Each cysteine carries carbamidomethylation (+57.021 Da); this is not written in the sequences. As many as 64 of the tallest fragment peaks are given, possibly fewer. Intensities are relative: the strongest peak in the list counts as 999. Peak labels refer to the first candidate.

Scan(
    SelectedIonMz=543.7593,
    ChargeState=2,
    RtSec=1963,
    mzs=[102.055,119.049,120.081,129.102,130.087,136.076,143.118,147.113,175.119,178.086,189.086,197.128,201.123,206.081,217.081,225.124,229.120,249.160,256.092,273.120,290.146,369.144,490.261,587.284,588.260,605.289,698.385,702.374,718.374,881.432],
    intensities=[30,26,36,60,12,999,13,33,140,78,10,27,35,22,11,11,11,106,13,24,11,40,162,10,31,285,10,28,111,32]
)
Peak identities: 136.076 = Imm-Y, 605.289 = y5, 490.261 = y4, 175.119 = y1, 718.374 = y6, 178.086 = a1, 369.144 = b2, 201.123 = internal-SL, 881.432 = y7, 588.260 = y5-NH3, 273.120 = y2-NH3, 206.081 = b1, 290.146 = y2, 229.120 = internal-LD, 587.284 = y5-H2O
Rank 1: [+42.0106]-YYLDSLDR [near certain, 99%]
Modified residues: acetylation on the N-terminus
Elemental formula: C49H71N11O17
Calculated mass: 1085.5029 Da
Cleavages seen: 6 of 7
Protein: Guanine nucleotide-binding protein G(o) subunit alpha (GNAO1, P09471)
Location: 155-162
Species: Homo sapiens
Neutral mass: 1085.504 Da

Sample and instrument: The biological material was derived from Homo sapiens. The sample: run type: fraction series; material: post-mortem brain tissue; clinical group: dementia; fraction: ERLIC fraction 15. The digesting enzyme was trypsin. The spectra were recorded with HCD fragmentation.